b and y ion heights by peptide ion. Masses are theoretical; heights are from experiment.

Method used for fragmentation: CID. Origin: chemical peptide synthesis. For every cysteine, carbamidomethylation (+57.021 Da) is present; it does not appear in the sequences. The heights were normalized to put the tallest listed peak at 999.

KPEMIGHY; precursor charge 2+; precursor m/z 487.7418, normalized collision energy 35
(182.0812, 160) "y1"
(226.1550, 220) "b2"
(319.1401, 120) "y2"
(355.1976, 40) "b3"
(375.1680, 240) "y6^2"
(376.1616, 200) "y3"
(397.2049, 999) "b7^2"
(423.6944, 420) "y7^2"
(599.3221, 160) "b5"
(620.2861, 140) "y5"
(656.3436, 300) "b6"
(749.3287, 260) "y6"
(793.4025, 260) "b7"
(846.3815, 719) "y7"

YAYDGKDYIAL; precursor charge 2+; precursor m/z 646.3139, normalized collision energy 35
(203.1390, 140) "y2"
(235.1077, 130) "b2"
(316.2231, 20) "y3"
(349.6609, 10) "b6^2"
(398.1711, 80) "b3"
(479.2864, 20) "y4"
(488.7060, 20) "b8^2"
(513.1980, 150) "b4"
(529.2637, 200) "y9^2"
(545.2480, 220) "b9^2"
(564.7822, 20) "y10^2"
(570.2195, 40) "b5"
(580.7666, 999) "b10^2"
(698.3144, 40) "b6"
(722.4083, 20) "y6"
(779.4298, 140) "y7"
(813.3414, 30) "b7"
(894.4567, 180) "y8"
(976.4047, 120) "b8"
(1057.5200, 340) "y9"
(1089.4888, 699) "b9"
(1128.5571, 20) "y10"
(1160.5259, 180) "b10"

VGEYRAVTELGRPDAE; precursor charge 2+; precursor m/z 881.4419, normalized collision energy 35
(431.1772, 30) "y4"
(588.3064, 20) "b11^2"
(605.3042, 20) "b5"
(644.2998, 30) "y6"
(657.3441, 20) "y12^2"
(666.3569, 160) "b12^2"
(676.3413, 10) "b6"
(738.8757, 420) "y13^2"
(757.3839, 90) "y7"
(772.3968, 999) "b14^2"
(775.4097, 20) "b7"
(803.3970, 10) "y14^2"
(807.9153, 90) "b15^2"
(831.9077, 20) "y15^2"
(987.4742, 50) "y9"
(1005.5000, 90) "b9"
(1086.5426, 20) "y10"
(1118.5841, 20) "b10"
(1157.5797, 50) "y11"
(1175.6055, 20) "b11"

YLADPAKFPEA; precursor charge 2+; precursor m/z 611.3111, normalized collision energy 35
(277.1547, 390) "b2"
(316.1503, 440) "y3"
(348.1918, 110) "b3"
(380.2054, 70) "y7^2"
(463.2187, 789) "y4"
(473.2375, 10) "y9^2"
(502.2660, 160) "b9^2"
(529.7795, 20) "y10^2"
(560.2715, 20) "b5"
(566.7873, 629) "b10^2"
(591.3137, 40) "y5"
(631.3086, 50) "b6"
(662.3508, 30) "y6"
(759.4036, 999) "y7"
(874.4305, 230) "y8"
(906.4720, 669) "b8"
(945.4677, 470) "y9"
(1003.5247, 10) "b9"
(1132.5674, 10) "b10"

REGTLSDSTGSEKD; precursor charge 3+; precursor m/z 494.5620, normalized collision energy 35
(262.1397, 25) "y2"
(318.6454, 25) "y6^2"
(362.1614, 12) "y7^2"
(380.1852, 25) "b7^2"
(419.6749, 12) "y8^2"
(423.7012, 62) "b8^2"
(444.2201, 150) "b4"
(463.1909, 50) "y9^2"
(474.2251, 325) "b9^2"
(478.2144, 87) "y4"
(535.2358, 150) "y5"
(546.2518, 25) "b11^2"
(557.3042, 37) "b5"
(598.7675, 25) "y12^2"
(610.7731, 87) "b12^2"
(636.2835, 37) "y6"
(674.8206, 999) "b13^2"
(723.3156, 25) "y7"
(759.3632, 25) "b7"

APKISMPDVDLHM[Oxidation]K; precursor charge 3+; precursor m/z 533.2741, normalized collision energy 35
(169.0972, 49) "b2"
(249.1577, 16) "b5^2"
(272.6492, 131) "y4^2"
(294.1482, 164) "y2"
(297.1921, 82) "b3"
(314.6780, 49) "b6^2"
(330.1627, 115) "y5^2"
(363.2044, 16) "b7^2"
(379.6969, 573) "y6^2"
(410.2762, 131) "b4"
(420.7178, 164) "b8^2"
(431.2071, 197) "y3"
(437.2104, 33) "y7^2"
(470.2520, 164) "b9^2"
(485.7368, 999) "y8^2"
(497.3082, 115) "b5"
(527.7655, 262) "b10^2"
(544.2912, 164) "y4"
(551.2570, 82) "y9^2"
(584.3076, 82) "b11^2"
(594.7730, 229) "y10^2"
(628.3487, 541) "b6"
(651.3151, 557) "y11^2"
(652.8370, 279) "b12^2"
(659.3181, 426) "y5"
(715.3625, 557) "y12^2"
(725.4014, 49) "b7"
(726.3547, 115) "b13^2"
(758.3865, 147) "y6"
(763.8889, 66) "y13^2"
(840.4284, 426) "b8"
(873.4135, 82) "y7"
(939.4968, 33) "b9"
(970.4662, 147) "y8"
(1054.5238, 66) "b10"

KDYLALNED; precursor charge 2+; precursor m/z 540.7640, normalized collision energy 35
(244.1292, 240) "b2"
(263.0874, 90) "y2"
(377.1303, 559) "y3"
(407.1925, 80) "b3"
(409.7240, 40) "b7^2"
(474.2453, 450) "b8^2"
(490.2144, 599) "y4"
(520.2766, 420) "b4"
(561.2515, 270) "y5"
(591.3137, 819) "b5"
(674.3356, 60) "y6"
(704.3978, 999) "b6"
(818.4407, 220) "b7"
(837.3989, 20) "y7"
(947.4833, 190) "b8"

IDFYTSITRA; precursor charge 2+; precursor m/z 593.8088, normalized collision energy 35
(229.1183, 156) "b2"
(246.1561, 91) "y2"
(347.2037, 324) "y3"
(376.1867, 195) "b3"
(406.2191, 26) "y7^2"
(460.2878, 221) "y4"
(479.7533, 195) "y8^2"
(537.2667, 65) "y9^2"
(539.2500, 234) "b4"
(547.3198, 506) "y5"
(549.2849, 739) "b9^2"
(640.2977, 143) "b5"
(648.3675, 999) "y6"
(727.3297, 78) "b6"
(811.4308, 441) "y7"
(840.4138, 104) "b7"
(941.4615, 52) "b8"
(958.4993, 532) "y8"
(1073.5262, 78) "y9"

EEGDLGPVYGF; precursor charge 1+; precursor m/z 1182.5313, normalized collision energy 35
(386.1711, 80) "y3"
(431.1409, 20) "b4"
(485.2395, 30) "y4"
(544.2249, 10) "b5"
(582.2922, 519) "y5"
(601.2464, 40) "b6"
(639.3137, 549) "y6"
(698.2991, 30) "b7"
(752.3978, 230) "y7"
(797.3676, 500) "b8"
(867.4247, 40) "y8"
(924.4462, 290) "y9"
(960.4309, 999) "b9"
(1017.4524, 559) "b10"
(1053.4888, 40) "y10"

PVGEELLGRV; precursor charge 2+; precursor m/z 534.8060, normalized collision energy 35
(197.1284, 160) "b2"
(254.1499, 40) "b3"
(274.1874, 30) "y2"
(331.2088, 280) "y3"
(383.1925, 140) "b4"
(444.2929, 210) "y4"
(476.2665, 500) "b9^2"
(486.2797, 20) "y9^2"
(512.2351, 140) "b5"
(557.3770, 170) "y5"
(625.3192, 130) "b6"
(686.4196, 220) "y6"
(738.4033, 110) "b7"
(815.4622, 50) "y7"
(872.4836, 999) "y8"
(971.5520, 80) "y9"

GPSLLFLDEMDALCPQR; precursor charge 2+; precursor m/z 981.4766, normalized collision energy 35
(303.1775, 10) "y2"
(355.1976, 10) "b4"
(400.2303, 609) "y3"
(468.2816, 40) "b5"
(560.2609, 999) "y4"
(615.3501, 80) "b6"
(673.3450, 280) "y5"
(674.3052, 90) "y11^2"
(728.4341, 130) "b7"
(744.3821, 300) "y6"
(747.8394, 10) "y12^2"
(804.3815, 20) "y13^2"
(843.4611, 170) "b8"
(859.4091, 320) "y7"
(860.9235, 170) "y14^2"
(904.4395, 20) "y15^2"
(972.5037, 170) "b9"
(990.4495, 160) "y8"
(1103.5442, 260) "b10"
(1119.4922, 210) "y9"
(1218.5710, 180) "b11"
(1234.5190, 450) "y10"
(1289.6083, 150) "b12"
(1347.6031, 310) "y11"
(1402.6923, 519) "b13"
(1494.6715, 320) "y12"
(1562.7229, 390) "b14"
(1607.7556, 60) "y13"
(1720.8397, 10) "y14"
(1787.8342, 50) "b16"